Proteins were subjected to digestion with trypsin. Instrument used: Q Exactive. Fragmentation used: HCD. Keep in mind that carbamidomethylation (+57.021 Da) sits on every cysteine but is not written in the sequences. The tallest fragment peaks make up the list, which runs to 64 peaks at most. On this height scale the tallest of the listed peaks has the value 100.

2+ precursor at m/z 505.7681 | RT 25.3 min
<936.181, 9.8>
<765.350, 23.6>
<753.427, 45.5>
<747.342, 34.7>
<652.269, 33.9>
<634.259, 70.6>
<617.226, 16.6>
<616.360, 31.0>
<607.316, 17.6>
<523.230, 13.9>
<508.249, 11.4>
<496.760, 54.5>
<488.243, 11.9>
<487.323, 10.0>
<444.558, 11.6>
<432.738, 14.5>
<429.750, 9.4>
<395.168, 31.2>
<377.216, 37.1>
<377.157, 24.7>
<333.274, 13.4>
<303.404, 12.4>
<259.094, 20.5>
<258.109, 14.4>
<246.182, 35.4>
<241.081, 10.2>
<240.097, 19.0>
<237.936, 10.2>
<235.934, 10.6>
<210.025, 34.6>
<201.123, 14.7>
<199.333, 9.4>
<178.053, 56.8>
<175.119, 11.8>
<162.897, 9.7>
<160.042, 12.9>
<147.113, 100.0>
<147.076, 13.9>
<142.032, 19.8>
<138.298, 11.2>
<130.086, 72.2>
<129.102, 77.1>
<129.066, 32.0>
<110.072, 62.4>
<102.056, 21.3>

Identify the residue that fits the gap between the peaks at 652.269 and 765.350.
The gap amounts to 113.081; the matching residue is leucine or isoleucine (L/I) at residue mass 113.084.

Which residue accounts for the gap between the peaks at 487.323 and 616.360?
The spacing comes out at 129.037. That corresponds to glutamate (E), residue mass 129.043.

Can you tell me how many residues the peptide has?
A total of 8 residues.

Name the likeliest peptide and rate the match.
EQHEQIVK, probability 0.99

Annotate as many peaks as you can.
a1 = 102.056, immonium H = 110.072, y1-H2O = 129.102, y1-NH3 = 130.086, y1 = 147.113, b2-H2O = 240.097, b2-NH3 = 241.081, y2 = 246.182, b2 = 258.109, b3-H2O = 377.157, y6^2 = 377.216, b3 = 395.168, y7-NH3^2 = 432.738, y4 = 487.323, precursor-H2O^2 = 496.760, internal-HEQI = 508.249, internal-QHEQ = 523.230, y5 = 616.360, b5-H2O = 634.259, b5 = 652.269, b6-H2O = 747.342, y6 = 753.427, b6 = 765.350

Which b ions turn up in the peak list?
b2, b3, b5 and b6.

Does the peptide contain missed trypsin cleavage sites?
No.

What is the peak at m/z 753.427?
m/z 753.427 is due to y6, that is, the last 6 residues (HEQIVK), charge 1+.

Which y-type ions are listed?
y1, y2, y4, y5 and y6.